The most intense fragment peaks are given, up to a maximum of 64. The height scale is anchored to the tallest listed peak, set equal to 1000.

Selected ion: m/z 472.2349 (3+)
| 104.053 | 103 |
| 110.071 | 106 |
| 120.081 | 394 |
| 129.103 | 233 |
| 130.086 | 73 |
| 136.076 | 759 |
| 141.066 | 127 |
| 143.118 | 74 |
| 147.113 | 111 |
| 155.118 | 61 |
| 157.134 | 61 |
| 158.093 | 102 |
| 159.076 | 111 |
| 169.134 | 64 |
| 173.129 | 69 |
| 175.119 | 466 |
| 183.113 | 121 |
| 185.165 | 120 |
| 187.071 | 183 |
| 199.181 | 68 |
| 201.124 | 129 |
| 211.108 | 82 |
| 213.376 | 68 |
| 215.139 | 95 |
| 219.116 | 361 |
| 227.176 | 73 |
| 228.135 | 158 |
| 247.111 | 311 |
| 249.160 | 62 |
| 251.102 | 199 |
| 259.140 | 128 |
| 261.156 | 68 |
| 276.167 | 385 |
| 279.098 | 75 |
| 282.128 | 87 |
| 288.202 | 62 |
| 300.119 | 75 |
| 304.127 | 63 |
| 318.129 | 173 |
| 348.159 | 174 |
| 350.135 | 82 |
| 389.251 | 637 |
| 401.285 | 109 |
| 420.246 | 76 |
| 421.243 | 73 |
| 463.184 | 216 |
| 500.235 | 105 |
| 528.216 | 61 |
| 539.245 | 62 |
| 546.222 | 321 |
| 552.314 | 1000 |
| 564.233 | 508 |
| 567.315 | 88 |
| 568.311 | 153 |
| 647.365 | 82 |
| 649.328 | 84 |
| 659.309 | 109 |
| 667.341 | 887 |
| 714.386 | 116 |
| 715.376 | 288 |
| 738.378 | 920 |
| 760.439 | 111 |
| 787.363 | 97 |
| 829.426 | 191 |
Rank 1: M(ox)VTDTIADYLTR - 0.99
Mods: oxidation on M1
Chemical formula: C60H99N15O22S
Calculated mass: 1413.6810 Da
Explained intensity: 70%
Backbone bonds with an ion: 10 of 11
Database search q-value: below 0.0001
Order not fixed by the main ion series: M1-V2
Assigned peaks: y_1 +R at 175.12, y_2 +T at 276.17, y_3 +L at 389.25, y_4 +Y at 552.31, y_5 +D at 667.34, y_6 +A at 738.38, b_2 +M(ox)V at 247.11, b_3 +T at 348.16, b_4 +D at 463.18, b_5 +T at 564.23, y_1-NH3 at 158.09, y_2-NH3 at 259.14, y_5-H2O at 649.33, b_2-CH4SO at 183.11, b_5-CH4SO at 500.24, b_5-H2O at 546.22, b_6-H2O at 659.31, a_2 at 219.12, int(AD-CO) at 159.08, int(VT-CO) at 173.13, int(AD) at 187.07, int(VT) at 201.12, int(TI) at 215.14, int(DY-CO) at 251.10, int(DY) at 279.10, int(TDT-H2O) at 300.12, int(TDT) at 318.13, int(ADY) at 350.14, M immonium at 104.05, Y immonium at 136.08

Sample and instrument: The sample derives from Maribacter sp. MAR_2009_72. The sample: strain: MAR_2009_72 (DSM 29384); material: cells; medium: HaHa_100V with 0.3 g/L casamino acids; treatment: galactose; dose: 2 g/L; time: harvest at OD600 0.25. Enzymatic digestion was performed using trypsin. Peptides were fragmented with HCD and the spectra were recorded on Q Exactive HF.